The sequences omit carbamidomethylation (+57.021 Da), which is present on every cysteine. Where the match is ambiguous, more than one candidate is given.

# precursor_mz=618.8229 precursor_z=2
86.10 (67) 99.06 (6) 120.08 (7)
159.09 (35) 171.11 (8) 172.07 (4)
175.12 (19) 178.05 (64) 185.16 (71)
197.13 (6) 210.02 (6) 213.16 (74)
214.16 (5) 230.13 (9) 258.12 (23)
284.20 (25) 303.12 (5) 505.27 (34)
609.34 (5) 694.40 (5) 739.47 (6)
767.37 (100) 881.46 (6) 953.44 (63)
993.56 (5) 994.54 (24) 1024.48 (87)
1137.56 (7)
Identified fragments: y1 175.12; y5 505.27; y7 767.37; y8 953.44; y9 1024.48; y10 1137.56; b2 213.16; b3 284.20; a2 185.16; internal-AW-CO 230.13; internal-AW 258.12; imm L/I 86.10; imm F 120.08; imm W 159.09
Sequence: VLAWFDTATGR
P(correct): 99%
PTMs: none
Mass error: +1.1 ppm
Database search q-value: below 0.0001
Protein match: ESX secretion-associated protein EspG (RAM_44890, A0A9R0UE16)
Species: Amycolatopsis mediterranei
Precursor neutral mass: 1235.631 Da
Order not shown by the fragments: F5-D6, T7-G10

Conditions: Sample species: Amycolatopsis mediterranei S699. Proteome profiling compares wild type Amycolatopsis mediterranei S699 with the mutant DCO#34, which produces 24-desmethylrifamycin B, at 42 h and 96 h of growth to study how rifamycin and its analog are made. A strain that does not produce the analog serves as negative control. Experimental condition: material: cells. The digesting enzyme was trypsin. Spectra from Q Exactive.